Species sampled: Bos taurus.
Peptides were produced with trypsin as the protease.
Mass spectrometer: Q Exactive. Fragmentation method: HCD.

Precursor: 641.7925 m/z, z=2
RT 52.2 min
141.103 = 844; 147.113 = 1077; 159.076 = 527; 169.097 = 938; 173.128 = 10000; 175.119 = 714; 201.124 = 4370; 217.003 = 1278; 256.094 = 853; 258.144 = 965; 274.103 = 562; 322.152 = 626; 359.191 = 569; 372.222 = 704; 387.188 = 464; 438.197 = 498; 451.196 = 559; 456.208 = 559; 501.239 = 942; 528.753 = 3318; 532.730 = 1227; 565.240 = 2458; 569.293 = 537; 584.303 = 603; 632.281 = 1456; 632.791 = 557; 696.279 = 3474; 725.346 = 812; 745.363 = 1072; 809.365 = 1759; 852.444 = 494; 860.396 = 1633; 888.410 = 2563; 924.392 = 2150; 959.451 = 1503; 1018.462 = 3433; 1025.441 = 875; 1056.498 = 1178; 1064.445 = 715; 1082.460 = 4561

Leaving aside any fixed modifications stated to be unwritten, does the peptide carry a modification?
The answer is yes: oxidation on M10.

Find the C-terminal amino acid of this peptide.
R = arginine.

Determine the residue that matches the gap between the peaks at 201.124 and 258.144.
The gap equals 57.020 and corresponds to glycine (G), which has a residue mass of 57.021.

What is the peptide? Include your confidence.
SLGTDLMNEM(+15.99)R (confidence 99%)

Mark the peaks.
{"GT internal": 159.076, "a2": 173.128, "y1": 175.119, "b2": 201.124, "GTD-H2O internal": 256.094, "b3": 258.144, "GTD internal": 274.103, "y2": 322.152, "b4": 359.191, "LGTD internal": 387.188, "y3": 451.196, "b5-H2O": 456.208, "y4-CH4SO": 501.239, "y9-H2O 2+": 532.730, "y4": 565.240, "b6-H2O": 569.293, "y5-CH4SO": 632.281, "parent-H2O 2+": 632.791, "y5": 696.279, "y6-CH4SO": 745.363, "y6": 809.365, "y7-CH4SO": 860.396, "y7": 924.392, "y9-CH4SO": 1018.462, "y8": 1025.441, "y9-H2O": 1064.445, "y9": 1082.460}